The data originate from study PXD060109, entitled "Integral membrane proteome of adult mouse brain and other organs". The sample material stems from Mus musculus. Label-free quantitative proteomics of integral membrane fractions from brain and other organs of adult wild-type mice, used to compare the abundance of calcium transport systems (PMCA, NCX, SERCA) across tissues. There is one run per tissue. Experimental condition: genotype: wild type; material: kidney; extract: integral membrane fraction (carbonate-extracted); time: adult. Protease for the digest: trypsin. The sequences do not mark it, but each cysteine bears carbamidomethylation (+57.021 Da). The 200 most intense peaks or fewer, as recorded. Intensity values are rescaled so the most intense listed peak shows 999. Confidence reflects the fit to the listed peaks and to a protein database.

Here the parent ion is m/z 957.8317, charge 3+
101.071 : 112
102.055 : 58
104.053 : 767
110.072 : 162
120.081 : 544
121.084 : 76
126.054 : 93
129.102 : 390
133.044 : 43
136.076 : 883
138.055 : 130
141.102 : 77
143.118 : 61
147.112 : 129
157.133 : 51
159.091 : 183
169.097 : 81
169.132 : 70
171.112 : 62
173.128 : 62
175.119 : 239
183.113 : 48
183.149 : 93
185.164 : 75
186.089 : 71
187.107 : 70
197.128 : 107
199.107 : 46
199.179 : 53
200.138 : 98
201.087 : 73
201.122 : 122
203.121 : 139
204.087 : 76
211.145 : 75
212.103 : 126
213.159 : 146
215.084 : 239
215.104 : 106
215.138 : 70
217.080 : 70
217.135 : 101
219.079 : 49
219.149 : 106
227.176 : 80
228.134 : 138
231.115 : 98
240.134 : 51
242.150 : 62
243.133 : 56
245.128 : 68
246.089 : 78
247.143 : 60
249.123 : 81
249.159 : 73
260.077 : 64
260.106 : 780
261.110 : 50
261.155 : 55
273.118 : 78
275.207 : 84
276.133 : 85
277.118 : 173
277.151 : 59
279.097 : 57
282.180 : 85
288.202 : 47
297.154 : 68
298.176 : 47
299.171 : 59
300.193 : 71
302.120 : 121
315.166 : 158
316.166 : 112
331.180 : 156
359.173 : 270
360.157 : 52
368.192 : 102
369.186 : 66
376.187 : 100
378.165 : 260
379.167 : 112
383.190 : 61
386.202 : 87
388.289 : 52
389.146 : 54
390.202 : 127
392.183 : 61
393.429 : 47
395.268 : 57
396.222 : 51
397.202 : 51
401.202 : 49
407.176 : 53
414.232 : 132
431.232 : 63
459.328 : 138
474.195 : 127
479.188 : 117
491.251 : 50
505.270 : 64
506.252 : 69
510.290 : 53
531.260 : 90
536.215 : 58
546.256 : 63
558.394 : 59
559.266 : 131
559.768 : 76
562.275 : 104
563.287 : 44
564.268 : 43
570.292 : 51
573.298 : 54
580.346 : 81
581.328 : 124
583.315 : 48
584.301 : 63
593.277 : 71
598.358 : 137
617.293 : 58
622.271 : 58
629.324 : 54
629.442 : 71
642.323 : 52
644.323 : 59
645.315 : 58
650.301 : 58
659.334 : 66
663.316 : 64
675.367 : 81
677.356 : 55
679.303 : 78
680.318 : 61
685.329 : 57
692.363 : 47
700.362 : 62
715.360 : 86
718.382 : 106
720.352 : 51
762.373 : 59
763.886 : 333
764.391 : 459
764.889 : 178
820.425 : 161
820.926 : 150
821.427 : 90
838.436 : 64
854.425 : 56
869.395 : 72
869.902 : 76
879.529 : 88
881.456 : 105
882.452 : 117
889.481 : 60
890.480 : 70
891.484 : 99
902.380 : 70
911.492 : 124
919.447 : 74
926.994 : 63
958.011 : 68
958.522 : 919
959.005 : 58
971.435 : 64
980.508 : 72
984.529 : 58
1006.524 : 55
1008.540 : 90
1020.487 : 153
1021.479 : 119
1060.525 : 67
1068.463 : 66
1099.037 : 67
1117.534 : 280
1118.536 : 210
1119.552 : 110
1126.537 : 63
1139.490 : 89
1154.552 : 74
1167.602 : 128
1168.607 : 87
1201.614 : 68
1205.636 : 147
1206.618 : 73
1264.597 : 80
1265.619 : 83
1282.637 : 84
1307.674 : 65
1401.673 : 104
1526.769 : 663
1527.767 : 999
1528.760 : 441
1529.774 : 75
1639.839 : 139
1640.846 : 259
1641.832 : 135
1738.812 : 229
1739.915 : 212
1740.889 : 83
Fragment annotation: 147.112 [y1], 275.207 [y2], 388.289 [y3], 459.328 [y4], 558.394 [y5], 629.442 [y6], 879.529 [y8], 1167.602 [y10], 1282.637 [y11], 715.360 [y12++], 1526.769 [y13], 763.886 [y13++], 1639.839 [y14], 820.425 [y14++], 260.106 [b3], 359.173 [b4], 1020.487 [b10], 129.102 [y1-H2O], 1265.619 [y11-NH3], 101.071 [a2], 331.180 [a4], 242.150 [internal-AVA], 273.118 [internal-ANS], 282.180 [internal-SIV-H2O], 297.154 [internal-NSI-H2O], 299.171 [internal-LAN], 300.193 [internal-SIV], 315.166 [internal-NSI], 360.157 [internal-PFD], 376.187 [internal-VFE], 386.202 [internal-LANS], 390.202 [internal-FEL], 414.232 [internal-NSIV], 102.055 [imm(E)], 104.053 [imm(M)], 120.081 [imm(F)], 133.044 [imm(C(cam))], 136.076 [imm(Y)], 121.084 [imm(F) iso1], 261.110 [b3 iso1], 764.391 [y13++ iso1], 764.889 [y13++ iso2], 820.926 [y14++ iso1], 821.427 [y14++ iso2], 1168.607 [y10 iso1], 1527.767 [y13 iso1], 1528.760 [y13 iso2], 1529.774 [y13 iso3], 1640.846 [y14 iso1]
Peptide call: GAMVFELANSIVLPFDCQSYAVALKK (99%)
Chemical formula: C131H207N31O37S2
Precursor error: +0.8 ppm
Bond coverage: 15 of 25
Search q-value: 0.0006
Protein's organism: Mus musculus
Measured neutral mass: 2870.473 Da
Stretches of unproven order: G1-M3, F5-S10, I11-V12, C17-Q18, S19-Y20